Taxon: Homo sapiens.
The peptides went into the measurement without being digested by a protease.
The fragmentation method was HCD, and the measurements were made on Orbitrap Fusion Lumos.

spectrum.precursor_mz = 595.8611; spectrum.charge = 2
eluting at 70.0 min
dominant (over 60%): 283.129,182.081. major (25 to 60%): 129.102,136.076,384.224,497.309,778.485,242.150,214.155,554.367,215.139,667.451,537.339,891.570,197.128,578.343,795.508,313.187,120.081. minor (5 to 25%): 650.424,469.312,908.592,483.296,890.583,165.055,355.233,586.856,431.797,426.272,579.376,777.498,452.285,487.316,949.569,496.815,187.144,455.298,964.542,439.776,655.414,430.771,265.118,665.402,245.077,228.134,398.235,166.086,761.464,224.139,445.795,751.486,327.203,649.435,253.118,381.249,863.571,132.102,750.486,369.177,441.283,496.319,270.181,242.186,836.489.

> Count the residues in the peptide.
10 residues long.

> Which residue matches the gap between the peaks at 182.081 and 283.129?
Peak-to-peak difference 101.048; matches threonine (T), residue mass 101.048.

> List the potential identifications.
1. QLIKAIQLTY | near certain

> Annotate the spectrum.
182.081	y1
283.129	y2
836.489	y7
949.569	y8
242.150	b2
355.233	b3
554.367	b5
667.451	b6
795.508	b7
908.592	b8
265.118	y2-H2O
224.139	b2-H2O
537.339	b5-NH3
649.435	b6-H2O
650.424	b6-NH3
777.498	b7-H2O
778.485	b7-NH3
890.583	b8-H2O
891.570	b8-NH3
445.795	b8-H2O++
496.319	b9-H2O++
496.815	b9-NH3++
214.155	a2
586.856	precursor-H2O++
187.144	int LT-CO
197.128	int LT-H2O
215.139	int LT
242.186	int IK
313.187	int AIQ
426.272	int AIQL
441.283	int KAIQ
136.076	immonium Y